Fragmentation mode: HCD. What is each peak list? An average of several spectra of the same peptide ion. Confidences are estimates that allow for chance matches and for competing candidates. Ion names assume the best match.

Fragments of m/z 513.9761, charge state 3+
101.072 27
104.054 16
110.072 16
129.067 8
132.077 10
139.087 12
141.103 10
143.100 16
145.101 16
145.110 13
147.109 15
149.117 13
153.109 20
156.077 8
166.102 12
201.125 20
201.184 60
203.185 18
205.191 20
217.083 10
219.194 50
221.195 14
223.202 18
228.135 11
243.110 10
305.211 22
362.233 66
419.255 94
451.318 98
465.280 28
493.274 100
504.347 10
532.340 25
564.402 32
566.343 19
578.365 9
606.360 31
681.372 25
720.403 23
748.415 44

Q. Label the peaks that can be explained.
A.
imm(Q): 101.072
imm(M): 104.054
tag ion: 305.211
b(1)+: 362.233
y(1)+: 451.318
a(2)+: 465.280
b(2)+: 493.274
y(2)+: 564.402
a(3)+: 578.365
b(3)+: 606.360
b(4)+: 720.403

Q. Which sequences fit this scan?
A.
* (itraq8)-GMLNQQLK(itraq8) (near certain)

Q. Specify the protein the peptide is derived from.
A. Uncharacterized protein YhhA (yhhA, P0ADX7), residues 52 to 59.

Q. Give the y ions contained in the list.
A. y1 and y2.